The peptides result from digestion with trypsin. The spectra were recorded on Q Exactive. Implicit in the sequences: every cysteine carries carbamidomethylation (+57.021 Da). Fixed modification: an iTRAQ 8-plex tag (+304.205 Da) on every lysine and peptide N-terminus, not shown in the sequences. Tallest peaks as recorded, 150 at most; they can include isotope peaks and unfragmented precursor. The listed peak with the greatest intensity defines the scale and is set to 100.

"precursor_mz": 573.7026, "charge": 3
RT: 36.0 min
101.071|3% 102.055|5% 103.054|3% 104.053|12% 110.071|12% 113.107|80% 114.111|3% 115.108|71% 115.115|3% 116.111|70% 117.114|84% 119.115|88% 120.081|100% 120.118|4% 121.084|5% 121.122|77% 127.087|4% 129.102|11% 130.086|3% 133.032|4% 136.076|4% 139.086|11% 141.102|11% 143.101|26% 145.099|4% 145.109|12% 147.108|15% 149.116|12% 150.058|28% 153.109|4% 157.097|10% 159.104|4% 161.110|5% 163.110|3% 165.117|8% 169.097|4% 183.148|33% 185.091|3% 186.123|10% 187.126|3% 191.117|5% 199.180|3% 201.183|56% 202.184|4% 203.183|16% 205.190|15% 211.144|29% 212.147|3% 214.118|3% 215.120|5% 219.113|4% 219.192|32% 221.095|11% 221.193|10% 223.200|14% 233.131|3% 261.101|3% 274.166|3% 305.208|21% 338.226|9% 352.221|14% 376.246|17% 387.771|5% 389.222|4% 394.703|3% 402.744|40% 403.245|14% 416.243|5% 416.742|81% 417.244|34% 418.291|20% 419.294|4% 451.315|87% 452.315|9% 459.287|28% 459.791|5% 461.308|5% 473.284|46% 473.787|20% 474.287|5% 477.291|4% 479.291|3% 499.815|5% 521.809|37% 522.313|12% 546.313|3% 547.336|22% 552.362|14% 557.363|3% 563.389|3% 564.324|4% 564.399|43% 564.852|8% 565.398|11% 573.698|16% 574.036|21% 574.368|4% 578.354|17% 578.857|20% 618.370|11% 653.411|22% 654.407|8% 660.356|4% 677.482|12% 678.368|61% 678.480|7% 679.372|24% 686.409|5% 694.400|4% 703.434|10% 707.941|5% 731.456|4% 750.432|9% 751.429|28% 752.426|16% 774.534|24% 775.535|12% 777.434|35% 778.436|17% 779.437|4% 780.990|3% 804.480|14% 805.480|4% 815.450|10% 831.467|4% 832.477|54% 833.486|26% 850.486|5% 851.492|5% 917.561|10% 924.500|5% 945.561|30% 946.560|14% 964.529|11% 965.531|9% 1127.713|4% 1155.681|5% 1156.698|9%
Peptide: RLEEIPLIK
Confidence in the match: 99%
Next best: none
Molecular formula: C65[13C]14H139N19[15N]2O20
Calculated monoisotopic mass: 1718.0916 Da
Error: -3.3 ppm
Share of listed intensity explained: 52%
Neutral mass: 1718.086 Da
Explained peaks:
  102.055 imm. E
  113.107 reporter ion
  114.111 reporter ion
  115.108 reporter ion
  115.115 reporter ion
  116.111 reporter ion
  117.114 reporter ion
  119.115 reporter ion
  120.118 reporter ion
  121.122 reporter ion
  305.208 tag ion
  352.221 b3^2
  387.771 y4^2
  416.742 b4^2
  417.244 b4^2 isotope
  451.315 y1
  452.315 y1 isotope
  461.308 b1
  473.284 b5^2
  473.787 b5^2 isotope
  474.287 b5^2 2nd isotope
  521.809 b6^2
  522.313 b6^2 isotope
  557.363 b2-NH3
  564.399 y2
  565.398 y2 isotope
  573.698 p^3
  574.036 p^3 isotope
  574.368 p^3 2nd isotope
  578.354 b7^2
  578.857 b7^2 isotope
  677.482 y3
  678.480 y3 isotope
  686.409 b3-NH3
  703.434 b3
  774.534 y4
  775.535 y4 isotope
  804.480 a4
  805.480 a4 isotope
  815.450 b4-NH3
  832.477 b4
  833.486 b4 isotope
  917.561 a5
  945.561 b5
  946.560 b5 isotope